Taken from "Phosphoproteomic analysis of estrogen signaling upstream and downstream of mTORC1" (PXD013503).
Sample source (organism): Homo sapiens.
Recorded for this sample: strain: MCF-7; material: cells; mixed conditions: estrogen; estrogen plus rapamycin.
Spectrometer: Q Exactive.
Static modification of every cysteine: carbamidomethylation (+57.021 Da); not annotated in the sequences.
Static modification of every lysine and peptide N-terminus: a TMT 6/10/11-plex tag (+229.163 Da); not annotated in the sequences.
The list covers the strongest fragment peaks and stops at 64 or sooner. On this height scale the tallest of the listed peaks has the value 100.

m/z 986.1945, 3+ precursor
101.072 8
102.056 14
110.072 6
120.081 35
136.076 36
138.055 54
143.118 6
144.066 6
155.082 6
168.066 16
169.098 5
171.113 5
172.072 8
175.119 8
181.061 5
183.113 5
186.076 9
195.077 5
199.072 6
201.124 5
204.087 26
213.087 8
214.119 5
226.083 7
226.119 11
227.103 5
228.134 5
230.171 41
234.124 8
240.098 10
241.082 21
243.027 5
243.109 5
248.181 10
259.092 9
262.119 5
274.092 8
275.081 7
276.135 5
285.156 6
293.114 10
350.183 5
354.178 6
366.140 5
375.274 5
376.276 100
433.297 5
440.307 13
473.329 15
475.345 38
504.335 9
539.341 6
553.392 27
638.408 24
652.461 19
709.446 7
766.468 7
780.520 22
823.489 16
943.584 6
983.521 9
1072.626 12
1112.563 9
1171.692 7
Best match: PLIVQYEVNFQNGIECGGAYVK
Assignment confidence: 99%
Mods: only the fixed ones
Chemical formula: C129[13C]8H212N30[15N]2O38S
Theoretical neutral mass: 2955.5570 Da
Precursor mass error: +1.6 ppm
Bonds covered: 15 of 21
Protein: Calnexin (CANX, P27824)
Position in protein: 145-166
Species: Homo sapiens
Precursor neutral mass: 2955.562 Da
Stretches of unproven order: P1-L2, N9-I14
Peak labels: [(376.276, "y(1)"), (230.171, "intact tag"), (475.345, "y(2)"), (136.076, "imm(Y)"), (120.081, "imm(F)"), (553.392, "b(3)"), (638.408, "y(3)"), (780.520, "b(5)"), (652.461, "b(4)"), (823.489, "y(6)"), (102.056, "imm(E)"), (440.307, "b(2)"), (1072.626, "b(7)"), (293.114, "internal YE"), (1112.563, "y(8)"), (983.521, "y(7)"), (101.072, "imm(Q)"), (172.072, "internal NG"), (234.124, "internal NF-CO"), (709.446, "y(4)"), (766.468, "y(5)"), (275.081, "internal CGG"), (1171.692, "b(8)"), (943.584, "b(6)"), (285.156, "internal NGI"), (143.118, "internal GI-CO"), (276.135, "internal FQ"), (262.119, "internal NF"), (214.119, "internal VN"), (228.134, "internal VQ"), (171.113, "internal GI"), (243.109, "internal QN")]